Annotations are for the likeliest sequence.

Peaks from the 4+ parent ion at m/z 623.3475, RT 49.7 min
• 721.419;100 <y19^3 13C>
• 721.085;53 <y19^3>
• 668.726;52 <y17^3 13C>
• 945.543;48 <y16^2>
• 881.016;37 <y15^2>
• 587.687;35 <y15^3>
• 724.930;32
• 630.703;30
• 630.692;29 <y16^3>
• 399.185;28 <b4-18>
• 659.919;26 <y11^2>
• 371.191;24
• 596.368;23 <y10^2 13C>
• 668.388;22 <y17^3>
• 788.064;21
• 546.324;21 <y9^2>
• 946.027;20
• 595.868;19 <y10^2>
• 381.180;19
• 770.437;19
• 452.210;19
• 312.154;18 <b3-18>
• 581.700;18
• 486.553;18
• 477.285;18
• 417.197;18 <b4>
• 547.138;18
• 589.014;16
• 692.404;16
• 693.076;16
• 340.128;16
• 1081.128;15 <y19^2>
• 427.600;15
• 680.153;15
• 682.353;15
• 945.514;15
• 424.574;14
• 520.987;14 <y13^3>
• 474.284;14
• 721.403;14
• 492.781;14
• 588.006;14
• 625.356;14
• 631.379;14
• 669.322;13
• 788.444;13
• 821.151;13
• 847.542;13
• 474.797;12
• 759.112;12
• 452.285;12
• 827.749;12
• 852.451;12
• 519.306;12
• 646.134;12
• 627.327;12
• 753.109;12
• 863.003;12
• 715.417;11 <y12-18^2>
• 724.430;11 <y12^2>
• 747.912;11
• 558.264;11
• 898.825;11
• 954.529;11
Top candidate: ESLSAIEAELEKVAHQLQALRR-(amid)
P(correct): 0.90
Chemical formula: C107H184N34O34
Theoretical neutral mass: 2489.3714 Da
Backbone bonds with an ion: 10 of 21
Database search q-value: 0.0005
Source protein: Chromogranin-A (Chga, P26339)
Residues: 441-462
Species: Mus musculus
Order not fixed by the main ion series: E1-L3, A8-E9, A14-R22

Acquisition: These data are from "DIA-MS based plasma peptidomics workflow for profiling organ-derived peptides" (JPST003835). Sample from Mus musculus. The sample: material: pancreas; extract: endogenous peptide extract. No enzymatic digestion preceded the measurement of these peptides. Analysis was carried out on timsTOF HT.